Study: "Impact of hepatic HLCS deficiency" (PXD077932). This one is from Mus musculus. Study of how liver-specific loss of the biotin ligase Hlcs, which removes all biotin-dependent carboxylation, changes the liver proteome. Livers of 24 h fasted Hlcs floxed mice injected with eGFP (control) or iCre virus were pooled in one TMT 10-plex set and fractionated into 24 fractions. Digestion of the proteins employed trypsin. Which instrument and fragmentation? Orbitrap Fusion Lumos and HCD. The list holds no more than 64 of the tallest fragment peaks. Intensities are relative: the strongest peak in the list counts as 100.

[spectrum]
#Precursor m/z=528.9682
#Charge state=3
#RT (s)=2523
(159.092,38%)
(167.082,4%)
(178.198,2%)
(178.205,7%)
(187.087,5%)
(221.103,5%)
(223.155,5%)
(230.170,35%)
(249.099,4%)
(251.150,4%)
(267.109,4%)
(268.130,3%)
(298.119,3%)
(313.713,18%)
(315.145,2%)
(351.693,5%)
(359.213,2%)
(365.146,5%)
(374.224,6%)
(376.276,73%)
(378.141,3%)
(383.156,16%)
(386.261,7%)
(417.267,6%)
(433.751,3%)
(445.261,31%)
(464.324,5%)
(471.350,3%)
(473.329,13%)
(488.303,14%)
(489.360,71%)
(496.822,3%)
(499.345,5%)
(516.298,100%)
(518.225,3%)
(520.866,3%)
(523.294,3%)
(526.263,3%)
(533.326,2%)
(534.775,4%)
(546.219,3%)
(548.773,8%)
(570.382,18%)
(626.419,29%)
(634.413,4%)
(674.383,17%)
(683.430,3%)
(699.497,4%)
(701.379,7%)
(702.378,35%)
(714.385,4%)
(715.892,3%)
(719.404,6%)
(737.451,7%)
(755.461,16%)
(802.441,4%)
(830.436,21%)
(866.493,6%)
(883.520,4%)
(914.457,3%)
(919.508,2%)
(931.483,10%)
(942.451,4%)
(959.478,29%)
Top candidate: (tmt)-GSAAWQEHLK(tmt) [very strong]
Chemical formula: C66[13C]8H115N17[15N]2O19
Cleavages seen: 8 of 9
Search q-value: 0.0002
Protein match: Bifunctional glutamate/proline--tRNA ligase (Eprs1, Q8CGC7)
Taxon: Mus musculus
Order taken from the database: G1-S2
Ions assigned: [(159.092, "imm(W)"), (223.155, "internal HL-28"), (230.170, "whole tag"), (249.099, "internal EH-18"), (251.150, "internal HL"), (267.109, "internal EH"), (313.713, "y3^2+"), (315.145, "internal WQ"), (374.224, "b2"), (376.276, "y1"), (417.267, "a3"), (433.751, "y5-17^2+"), (445.261, "b3"), (471.350, "y2-18"), (488.303, "a4"), (489.360, "y2"), (516.298, "b4"), (523.294, "prec-17^3+"), (548.773, "b8^2+"), (626.419, "y3"), (674.383, "a5"), (702.378, "b5"), (737.451, "y4-18"), (755.461, "y4"), (802.441, "a6"), (830.436, "b6"), (866.493, "y5-17"), (883.520, "y5"), (931.483, "a7"), (942.451, "b7-17"), (959.478, "b7")]